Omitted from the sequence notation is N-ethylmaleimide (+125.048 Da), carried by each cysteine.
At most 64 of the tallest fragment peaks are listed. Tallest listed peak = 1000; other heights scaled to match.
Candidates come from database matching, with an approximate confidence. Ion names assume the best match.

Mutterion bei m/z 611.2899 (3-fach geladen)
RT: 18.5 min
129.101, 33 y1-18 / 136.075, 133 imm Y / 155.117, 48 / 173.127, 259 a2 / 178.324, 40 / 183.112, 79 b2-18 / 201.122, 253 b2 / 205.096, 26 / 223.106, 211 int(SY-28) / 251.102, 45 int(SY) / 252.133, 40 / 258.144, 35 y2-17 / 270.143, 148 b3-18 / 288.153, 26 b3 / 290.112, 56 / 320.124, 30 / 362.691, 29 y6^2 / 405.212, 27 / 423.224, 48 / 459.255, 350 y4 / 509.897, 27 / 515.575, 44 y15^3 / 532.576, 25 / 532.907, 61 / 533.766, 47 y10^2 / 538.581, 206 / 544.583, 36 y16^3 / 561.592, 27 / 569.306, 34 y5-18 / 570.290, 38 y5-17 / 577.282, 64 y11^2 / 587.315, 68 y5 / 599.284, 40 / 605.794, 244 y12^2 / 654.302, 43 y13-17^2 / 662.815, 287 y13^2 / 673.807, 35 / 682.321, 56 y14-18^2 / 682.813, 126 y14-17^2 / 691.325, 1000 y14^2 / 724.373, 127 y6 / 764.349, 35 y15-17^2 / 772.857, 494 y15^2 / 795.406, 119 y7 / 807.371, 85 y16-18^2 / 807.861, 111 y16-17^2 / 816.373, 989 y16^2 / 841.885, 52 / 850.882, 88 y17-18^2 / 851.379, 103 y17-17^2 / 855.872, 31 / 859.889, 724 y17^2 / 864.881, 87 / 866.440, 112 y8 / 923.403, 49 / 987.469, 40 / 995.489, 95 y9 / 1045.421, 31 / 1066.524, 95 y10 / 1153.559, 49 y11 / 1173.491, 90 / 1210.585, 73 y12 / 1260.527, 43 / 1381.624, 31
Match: LSSYGNGSAEAAHQPSQK
Estimated probability: 0.99
Mods: none | Formula: C76H118N24O29 | Share of listed intensity explained: 85% | Cleavages seen: 14 of 17 | Protein: dual-specificity kinase (FGENESH: predicted gene_1.651, A0A0K3C8J3) | Organism: Rhodotorula toruloides | Stretches of unproven order: P15-K18

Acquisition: Species in the dataset: Yarrowia lipolytica and Rhodotorula toruloides. Conditions of this sample: strain: IFO0880; material: cells; method: label-free data-dependent acquisition, Orbitrap Fusion Lumos. Protease used: trypsin. The peptide ions were fragmented by HCD.